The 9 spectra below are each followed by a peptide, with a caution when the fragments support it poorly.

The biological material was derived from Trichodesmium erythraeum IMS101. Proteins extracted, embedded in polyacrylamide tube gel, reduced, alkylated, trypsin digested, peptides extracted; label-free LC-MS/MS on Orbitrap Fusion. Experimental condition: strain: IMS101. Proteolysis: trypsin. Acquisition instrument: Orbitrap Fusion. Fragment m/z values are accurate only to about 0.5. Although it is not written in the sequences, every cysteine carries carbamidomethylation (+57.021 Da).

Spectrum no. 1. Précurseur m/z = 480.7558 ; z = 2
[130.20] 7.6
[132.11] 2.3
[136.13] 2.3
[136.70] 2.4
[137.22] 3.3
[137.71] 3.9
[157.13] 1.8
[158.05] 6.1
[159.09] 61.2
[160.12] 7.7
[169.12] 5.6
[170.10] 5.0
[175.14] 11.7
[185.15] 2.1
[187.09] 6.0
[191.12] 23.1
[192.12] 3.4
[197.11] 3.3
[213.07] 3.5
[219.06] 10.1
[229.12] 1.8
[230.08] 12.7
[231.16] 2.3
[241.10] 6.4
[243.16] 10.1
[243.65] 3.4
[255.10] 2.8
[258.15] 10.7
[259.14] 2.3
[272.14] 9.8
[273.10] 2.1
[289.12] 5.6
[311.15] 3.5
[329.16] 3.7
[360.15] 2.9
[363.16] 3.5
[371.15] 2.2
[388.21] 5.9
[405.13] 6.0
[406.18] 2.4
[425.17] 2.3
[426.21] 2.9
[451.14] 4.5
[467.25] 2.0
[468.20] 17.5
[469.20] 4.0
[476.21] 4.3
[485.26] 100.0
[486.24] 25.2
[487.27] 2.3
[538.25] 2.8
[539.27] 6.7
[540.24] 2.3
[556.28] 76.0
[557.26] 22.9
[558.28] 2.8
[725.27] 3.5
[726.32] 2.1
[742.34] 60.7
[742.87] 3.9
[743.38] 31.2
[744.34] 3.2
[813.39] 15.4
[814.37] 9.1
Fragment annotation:
175.14 y1 +R
289.12 y2 +N
388.21 y3 +V
485.26 y4 +P
243.16 y4(2+)
556.28 y5 +A
742.34 y6 +W
813.39 y7 +A
219.06 b2 +FA
405.13 b3 +W
476.21 b4 +A
157.13 y1-H2O
158.05 y1-NH3
272.14 y2-NH3
371.15 y3-NH3
467.25 y4-H2O
468.20 y4-NH3
538.25 y5-H2O
539.27 y5-NH3
191.12 a2
159.09 imm(W)
469.20 y4-NH3 M+1
486.24 y4 M+1
540.24 y5-NH3 M+1
557.26 y5 M+1
814.37 y7 M+1
Candidates:
1. FAWAPVNR | confident
Chemical formula: C46H65N13O10 | Intensity explained: 74% | Protein match: NAD-dependent epimerase/dehydratase domain-containing protein (Tery_1076, Q116X9) | Order taken from the database: none

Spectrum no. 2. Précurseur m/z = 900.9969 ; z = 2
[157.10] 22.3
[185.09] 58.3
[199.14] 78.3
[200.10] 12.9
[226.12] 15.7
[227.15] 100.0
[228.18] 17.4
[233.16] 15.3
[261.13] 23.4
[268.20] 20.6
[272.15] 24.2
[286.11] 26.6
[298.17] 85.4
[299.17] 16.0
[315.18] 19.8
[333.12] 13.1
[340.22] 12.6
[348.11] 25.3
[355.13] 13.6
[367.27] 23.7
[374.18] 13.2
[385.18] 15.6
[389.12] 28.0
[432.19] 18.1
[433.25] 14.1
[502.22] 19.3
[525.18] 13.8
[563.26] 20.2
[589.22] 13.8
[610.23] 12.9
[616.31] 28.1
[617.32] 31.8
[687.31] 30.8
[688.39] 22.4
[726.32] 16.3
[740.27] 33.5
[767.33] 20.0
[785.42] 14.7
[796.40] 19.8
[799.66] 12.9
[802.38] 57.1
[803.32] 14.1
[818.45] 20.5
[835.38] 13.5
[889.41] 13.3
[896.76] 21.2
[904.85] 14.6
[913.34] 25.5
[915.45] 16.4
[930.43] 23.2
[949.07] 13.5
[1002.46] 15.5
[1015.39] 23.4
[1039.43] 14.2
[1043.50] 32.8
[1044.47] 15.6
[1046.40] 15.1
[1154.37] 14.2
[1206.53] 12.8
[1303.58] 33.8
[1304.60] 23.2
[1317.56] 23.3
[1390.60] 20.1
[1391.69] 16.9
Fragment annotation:
389.12 y3 +NQK
502.22 y4 +I
616.31 y5 +N
687.31 y6 +A
802.38 y7 +D
930.43 y8 +Q
1043.50 y9 +I
1206.53 y10 +Y
1303.58 y11 +P
1390.60 y12 +S
227.15 b2 +II
298.17 b3 +A
740.27 b7-H2O
199.14 a2
803.32 y7 M+1
1044.47 y9 M+1
1304.60 y11 M+1
1391.69 y12 M+1
Candidates:
1. IIAISPYIQDANINQK | confident
Chemical formula: C81H133N21O25 | Intensity explained: 43% | Protein match: Aspartyl/Asparaginyl beta-hydroxylase (Tery_1078, Q116X7) | Order taken from the database: N14-K16

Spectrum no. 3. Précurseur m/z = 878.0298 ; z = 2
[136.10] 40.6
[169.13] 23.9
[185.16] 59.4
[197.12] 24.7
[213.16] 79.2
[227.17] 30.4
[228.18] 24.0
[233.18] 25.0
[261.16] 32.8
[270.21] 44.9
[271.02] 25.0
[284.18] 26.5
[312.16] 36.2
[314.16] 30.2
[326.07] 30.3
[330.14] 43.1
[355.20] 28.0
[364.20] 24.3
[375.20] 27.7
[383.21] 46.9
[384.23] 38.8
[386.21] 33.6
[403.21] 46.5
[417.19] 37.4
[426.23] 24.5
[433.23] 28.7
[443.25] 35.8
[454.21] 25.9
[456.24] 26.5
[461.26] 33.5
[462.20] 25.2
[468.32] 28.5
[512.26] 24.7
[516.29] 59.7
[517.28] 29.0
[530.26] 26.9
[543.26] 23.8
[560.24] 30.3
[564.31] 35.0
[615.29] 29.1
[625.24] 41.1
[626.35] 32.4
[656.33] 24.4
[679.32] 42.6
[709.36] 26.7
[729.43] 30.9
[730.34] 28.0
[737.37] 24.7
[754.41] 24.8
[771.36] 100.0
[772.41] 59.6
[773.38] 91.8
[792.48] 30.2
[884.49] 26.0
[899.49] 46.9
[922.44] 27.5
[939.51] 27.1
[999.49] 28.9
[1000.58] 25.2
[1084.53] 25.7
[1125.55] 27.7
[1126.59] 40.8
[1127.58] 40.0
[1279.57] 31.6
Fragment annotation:
403.21 y4
615.29 y6 +VI
729.43 y7 +N
899.49 y9 +GL
1126.59 y12 +GGI
564.31 y12(2+)
213.16 b2 +VI
312.16 b3 +V
185.16 a2
284.18 a3
516.29 y5 or b5
Candidates:
1. VIVFGLGGIGLNVIQGAK | probable
Chemical formula: C82H139N21O21 | Intensity explained: 22% | Protein match: S-(hydroxymethyl)glutathione dehydrogenase (Tery_2840, Q110R0) | Order taken from the database: V1-I2, F4-L6, G7-I9, G10-L11, V13-I14, Q15-K18

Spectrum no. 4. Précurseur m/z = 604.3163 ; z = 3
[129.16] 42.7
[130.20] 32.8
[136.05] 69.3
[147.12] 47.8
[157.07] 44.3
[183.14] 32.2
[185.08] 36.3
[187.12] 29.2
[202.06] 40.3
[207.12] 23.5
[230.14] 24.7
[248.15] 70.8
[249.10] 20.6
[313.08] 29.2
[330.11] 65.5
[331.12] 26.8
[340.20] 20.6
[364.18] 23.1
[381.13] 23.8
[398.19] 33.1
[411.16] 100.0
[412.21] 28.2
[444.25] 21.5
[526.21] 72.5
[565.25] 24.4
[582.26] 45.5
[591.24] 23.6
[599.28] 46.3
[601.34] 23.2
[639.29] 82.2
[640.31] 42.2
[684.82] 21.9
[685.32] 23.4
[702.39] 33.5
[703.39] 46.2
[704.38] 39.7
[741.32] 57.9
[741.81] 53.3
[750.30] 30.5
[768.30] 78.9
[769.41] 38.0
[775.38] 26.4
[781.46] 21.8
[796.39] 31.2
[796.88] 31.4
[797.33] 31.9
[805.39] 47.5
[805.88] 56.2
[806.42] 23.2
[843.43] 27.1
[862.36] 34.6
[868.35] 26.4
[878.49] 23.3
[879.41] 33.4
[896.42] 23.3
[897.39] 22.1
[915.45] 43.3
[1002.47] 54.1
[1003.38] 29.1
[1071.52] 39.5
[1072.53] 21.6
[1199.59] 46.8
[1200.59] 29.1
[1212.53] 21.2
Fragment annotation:
147.12 y1 +K
248.15 y2 +T
411.16 y3 +Y
526.21 y4 +D
639.29 y5 +L
768.30 y6 +E
915.45 y7 +F
1002.47 y8 +S
1212.53 y10 +PI
685.32 y11(2+) +R
741.32 y12(2+) +L
805.88 y13(2+) +Q
862.36 y14(2+) +N
202.06 b2 +SN
330.11 b3 +Q
599.28 b5 +LR
896.42 b8 +PIS
230.14 y2-H2O
313.08 b3-NH3
582.26 b5-NH3
878.49 b8-H2O
136.05 imm(Y)
412.21 y3 M+1
640.31 y5 M+1
769.41 y6 M+1
1003.38 y8 M+1
Candidates:
1. SNQLRPISFELDYTK | confident
Chemical formula: C81H127N21O26 | Intensity explained: 52% | Protein match: Ribonuclease PH (rph, Q113J5) | Order taken from the database: P6-I7

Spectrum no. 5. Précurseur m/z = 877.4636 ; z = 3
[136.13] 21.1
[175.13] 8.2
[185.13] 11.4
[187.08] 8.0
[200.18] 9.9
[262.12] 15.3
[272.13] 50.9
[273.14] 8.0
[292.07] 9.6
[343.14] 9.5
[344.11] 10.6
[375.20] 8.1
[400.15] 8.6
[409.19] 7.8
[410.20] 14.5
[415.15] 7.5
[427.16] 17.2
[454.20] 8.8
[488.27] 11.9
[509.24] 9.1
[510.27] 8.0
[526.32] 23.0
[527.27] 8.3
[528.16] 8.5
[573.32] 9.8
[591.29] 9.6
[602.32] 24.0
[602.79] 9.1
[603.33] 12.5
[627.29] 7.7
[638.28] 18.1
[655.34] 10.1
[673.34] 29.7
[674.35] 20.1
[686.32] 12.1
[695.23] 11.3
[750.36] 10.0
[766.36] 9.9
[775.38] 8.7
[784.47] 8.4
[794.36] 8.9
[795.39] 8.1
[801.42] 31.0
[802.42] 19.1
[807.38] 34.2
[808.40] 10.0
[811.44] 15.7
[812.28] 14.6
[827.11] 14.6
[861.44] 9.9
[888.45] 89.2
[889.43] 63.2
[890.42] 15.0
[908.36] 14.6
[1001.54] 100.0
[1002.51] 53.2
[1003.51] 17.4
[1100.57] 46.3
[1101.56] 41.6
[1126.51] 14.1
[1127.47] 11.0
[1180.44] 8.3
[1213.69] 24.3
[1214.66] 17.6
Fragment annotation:
175.13 y1 +R
262.12 y2 +S
375.20 y3 +I
488.27 y4 +L
602.32 y5 +N
673.34 y6 +A
801.42 y7 +Q
888.45 y8 +S
1001.54 y9 +I
1100.57 y10 +V
1213.69 y11 +L
185.13 b2 +AL
427.16 b4 +QN
526.32 b5 +V
655.34 b6 +E
811.44 b8 +GV
1126.51 b11 +EGE
766.36 b14(2+) +YQL
409.19 b4-H2O
410.20 b4-NH3
509.24 b5-NH3
638.28 b6-NH3
794.36 b8-NH3
627.29 a6
136.13 imm(Y)
527.27 b5 M+1
802.42 y7 M+1
889.43 y8 M+1
1002.51 y9 M+1
1127.47 b11 M+1
1214.66 y11 M+1
Candidates:
1. ALQNVEGVEGEYQLVISQANLISR | confident
Chemical formula: C114H188N32O39 | Intensity explained: 63% | Protein match: Peptidase S8 and S53, subtilisin, kexin, sedolisin (Tery_4393, Q10WJ3) | Order taken from the database: A1-L2, Q3-N4, G7-V8, E9-E11, Y12-Q13

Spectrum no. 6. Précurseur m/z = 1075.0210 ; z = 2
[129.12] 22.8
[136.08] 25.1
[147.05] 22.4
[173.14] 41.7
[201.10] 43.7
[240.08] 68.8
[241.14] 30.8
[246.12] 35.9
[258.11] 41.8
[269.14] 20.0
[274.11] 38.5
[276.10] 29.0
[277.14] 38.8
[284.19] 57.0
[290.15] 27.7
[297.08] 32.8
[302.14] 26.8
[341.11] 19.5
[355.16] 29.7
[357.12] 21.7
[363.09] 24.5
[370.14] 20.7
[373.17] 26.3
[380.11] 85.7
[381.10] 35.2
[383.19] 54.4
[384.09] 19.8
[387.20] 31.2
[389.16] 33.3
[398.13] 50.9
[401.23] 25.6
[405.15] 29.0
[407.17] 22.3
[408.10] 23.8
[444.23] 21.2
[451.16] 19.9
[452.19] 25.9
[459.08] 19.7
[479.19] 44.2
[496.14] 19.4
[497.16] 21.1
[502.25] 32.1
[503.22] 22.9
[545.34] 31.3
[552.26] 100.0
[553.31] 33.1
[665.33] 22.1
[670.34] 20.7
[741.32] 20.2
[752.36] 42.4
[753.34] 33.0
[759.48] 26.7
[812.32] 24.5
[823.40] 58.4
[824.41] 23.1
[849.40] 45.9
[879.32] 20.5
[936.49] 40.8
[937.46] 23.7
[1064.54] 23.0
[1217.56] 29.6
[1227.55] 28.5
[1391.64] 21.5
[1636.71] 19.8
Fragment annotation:
147.05 y1 +K
276.10 y2 +E
389.16 y3 +L
552.26 y4 +Y
665.33 y5 +I
752.36 y6 +S
823.40 y7 +A
936.49 y8 +L
1064.54 y9 +Q
1227.55 y10 +Y
258.11 b2 +EQ
129.12 y1-H2O
240.08 b2-H2O
297.08 b3-H2O
398.13 b4-H2O
497.16 b5-H2O
741.32 b7-H2O
136.08 imm(Y)
553.31 y4 M+1
824.41 y7 M+1
937.46 y8 M+1
Candidates:
1. EQGTVDEYYQLASIYLEK | confident
Chemical formula: C97H145N21O34 | Intensity explained: 37% | Protein match: TPR repeat (Tery_1883, Q114D5) | Order taken from the database: E1-Q2, G3-Y8

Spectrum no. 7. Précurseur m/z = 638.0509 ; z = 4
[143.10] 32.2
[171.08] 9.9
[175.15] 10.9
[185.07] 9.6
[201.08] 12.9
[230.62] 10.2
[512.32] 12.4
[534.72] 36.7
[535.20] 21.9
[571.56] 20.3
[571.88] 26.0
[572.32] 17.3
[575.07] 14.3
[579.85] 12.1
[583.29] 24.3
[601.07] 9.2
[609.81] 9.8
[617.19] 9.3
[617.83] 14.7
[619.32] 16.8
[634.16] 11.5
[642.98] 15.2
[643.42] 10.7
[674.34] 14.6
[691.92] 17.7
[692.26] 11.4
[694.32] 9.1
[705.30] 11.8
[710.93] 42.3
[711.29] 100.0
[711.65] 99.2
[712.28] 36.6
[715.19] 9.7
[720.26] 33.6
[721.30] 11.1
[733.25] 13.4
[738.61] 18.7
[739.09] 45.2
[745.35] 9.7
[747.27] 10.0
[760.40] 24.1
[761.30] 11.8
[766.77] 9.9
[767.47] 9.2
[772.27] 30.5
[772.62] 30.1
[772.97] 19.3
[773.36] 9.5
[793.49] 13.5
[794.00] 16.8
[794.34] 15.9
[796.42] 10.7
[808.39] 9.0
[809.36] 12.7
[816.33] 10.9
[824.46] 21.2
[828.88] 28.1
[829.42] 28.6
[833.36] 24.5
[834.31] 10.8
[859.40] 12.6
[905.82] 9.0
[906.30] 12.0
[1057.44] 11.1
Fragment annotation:
175.15 y1 +R
534.72 y8(2+)
808.39 y12(2+)
794.00 y19(3+)
171.08 b2 +GI
619.32 b11(2+)
859.40 b15(2+)
143.10 a2
Candidates:
1. GITMGFVDLM(ox)REDHVEQDRER | possible
2. GITM(ox)GFVDLMREDHVEQDRER | unlikely
Same sequence; the site is what is uncertain.

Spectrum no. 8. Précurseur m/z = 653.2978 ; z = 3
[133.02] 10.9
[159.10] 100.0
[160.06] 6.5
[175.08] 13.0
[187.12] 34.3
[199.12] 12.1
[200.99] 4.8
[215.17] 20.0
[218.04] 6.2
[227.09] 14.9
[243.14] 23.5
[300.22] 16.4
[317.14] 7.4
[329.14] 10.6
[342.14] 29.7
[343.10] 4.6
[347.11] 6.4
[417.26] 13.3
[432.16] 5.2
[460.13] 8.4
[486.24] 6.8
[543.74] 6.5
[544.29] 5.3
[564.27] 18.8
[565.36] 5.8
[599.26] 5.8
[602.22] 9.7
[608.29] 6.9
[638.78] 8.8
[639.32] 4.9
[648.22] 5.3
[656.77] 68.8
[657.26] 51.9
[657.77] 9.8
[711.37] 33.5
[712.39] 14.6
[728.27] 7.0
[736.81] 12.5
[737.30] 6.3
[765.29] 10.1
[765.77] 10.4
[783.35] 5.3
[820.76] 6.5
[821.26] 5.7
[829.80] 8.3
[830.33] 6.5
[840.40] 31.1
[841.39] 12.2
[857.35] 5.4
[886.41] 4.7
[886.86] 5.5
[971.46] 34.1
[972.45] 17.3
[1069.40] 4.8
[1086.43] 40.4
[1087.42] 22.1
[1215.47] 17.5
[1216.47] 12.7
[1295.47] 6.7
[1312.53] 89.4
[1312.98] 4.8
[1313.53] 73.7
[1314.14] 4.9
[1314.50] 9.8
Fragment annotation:
175.08 y1 +R
417.26 y3 +NK
564.27 y4 +F
711.37 y5 +F
840.40 y6 +E
971.46 y7 +M
1086.43 y8 +D
543.74 y8(2+)
1215.47 y9 +E
608.29 y9(2+)
1312.53 y10 +P
656.77 y10(2+)
736.81 y11(2+) +C
765.77 y12(2+) +G
829.80 y13(2+) +E
886.86 y14(2+) +L
187.12 b2 +SV
300.22 b3 +L
215.17 b4(2+) +E
486.24 b5 +G
1069.40 y8-NH3
599.26 y9-H2O(2+)
159.10 a2
565.36 y4 M+1
712.39 y5 M+1
841.39 y6 M+1
972.45 y7 M+1
1087.42 y8 M+1
1216.47 y9 M+1
Candidates:
1. SVLEGCPEDMEFFNKR | confident
Chemical formula: C84H128N22O28S2 | Intensity explained: 63% | Protein match: Asparagine--tRNA ligase (asnS, Q112U9) | Order taken from the database: S1-V2, N14-K15

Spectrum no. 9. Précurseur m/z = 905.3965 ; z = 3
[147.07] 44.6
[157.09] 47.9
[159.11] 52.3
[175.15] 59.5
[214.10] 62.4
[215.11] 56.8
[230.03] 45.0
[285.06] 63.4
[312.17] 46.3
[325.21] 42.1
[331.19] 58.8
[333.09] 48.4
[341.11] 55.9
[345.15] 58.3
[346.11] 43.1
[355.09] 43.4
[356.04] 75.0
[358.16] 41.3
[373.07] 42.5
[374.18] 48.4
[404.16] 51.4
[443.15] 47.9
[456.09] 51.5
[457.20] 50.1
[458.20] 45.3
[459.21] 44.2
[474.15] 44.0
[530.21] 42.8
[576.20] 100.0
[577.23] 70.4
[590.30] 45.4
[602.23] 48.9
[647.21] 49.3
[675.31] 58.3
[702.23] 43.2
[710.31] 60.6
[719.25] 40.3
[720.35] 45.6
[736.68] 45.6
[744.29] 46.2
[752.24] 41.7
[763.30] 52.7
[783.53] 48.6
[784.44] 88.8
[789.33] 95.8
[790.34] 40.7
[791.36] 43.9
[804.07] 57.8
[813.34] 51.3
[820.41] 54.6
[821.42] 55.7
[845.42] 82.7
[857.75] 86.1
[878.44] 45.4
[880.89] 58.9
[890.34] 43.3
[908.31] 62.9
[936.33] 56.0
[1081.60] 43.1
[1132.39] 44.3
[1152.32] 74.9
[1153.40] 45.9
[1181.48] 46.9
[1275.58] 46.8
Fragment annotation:
175.15 y1 +R
404.16 y3 +ND
576.20 y5 +GD
675.31 y6 +V
789.33 y7 +N
936.33 y8 +F
374.18 b4
890.34 b16(2+)
157.09 y1-H2O
790.34 y7 M+1
Candidates:
1. SNTAIEEIEEADM(ox)ITDFNVGDNDR | probable
Chemical formula: C110H172N30O48S | Intensity explained: 18% | Protein match: peptidylprolyl isomerase (Tery_2705, Q111D0) | Order taken from the database: S1-A4, I5-D16, G20-D21, N22-D23